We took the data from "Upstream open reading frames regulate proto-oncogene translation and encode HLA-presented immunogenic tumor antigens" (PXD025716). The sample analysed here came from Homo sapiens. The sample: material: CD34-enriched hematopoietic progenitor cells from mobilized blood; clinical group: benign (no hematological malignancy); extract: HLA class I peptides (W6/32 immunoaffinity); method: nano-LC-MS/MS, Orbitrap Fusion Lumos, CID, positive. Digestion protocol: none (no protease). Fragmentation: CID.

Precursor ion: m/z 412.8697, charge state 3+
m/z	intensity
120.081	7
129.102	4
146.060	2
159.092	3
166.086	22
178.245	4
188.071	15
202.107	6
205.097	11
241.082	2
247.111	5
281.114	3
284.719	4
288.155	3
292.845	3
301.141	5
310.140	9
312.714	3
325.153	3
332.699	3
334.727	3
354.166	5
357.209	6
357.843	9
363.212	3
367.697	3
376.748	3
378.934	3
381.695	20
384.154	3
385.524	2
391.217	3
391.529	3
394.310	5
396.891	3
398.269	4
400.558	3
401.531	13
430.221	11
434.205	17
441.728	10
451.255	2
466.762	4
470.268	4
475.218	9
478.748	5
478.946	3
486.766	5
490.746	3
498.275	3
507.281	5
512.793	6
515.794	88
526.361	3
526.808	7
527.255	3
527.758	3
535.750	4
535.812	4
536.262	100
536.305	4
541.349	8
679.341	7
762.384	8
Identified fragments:
imm(F) 120.08
y1 166.09
y2 281.11
int. PPD 310.14
b5++ 325.15
b6++ 381.70
b7++ 430.22
y4 475.22
b8++ 478.75
b9-H2O++ 527.26
b9-H2O++ 13C 527.76
b9++ 536.26
b6 762.38
Suggested sequence: HRMSHLPPDF 0.99
Calculated monoisotopic mass: 1235.5870 Da; Precursor error: +0.2 ppm; Intensity explained: 38%; Protein match: Vacuolar protein sorting-associated protein 28 homolog (VPS28, Q9UK41); Protein positions: 165-174; Species: Homo sapiens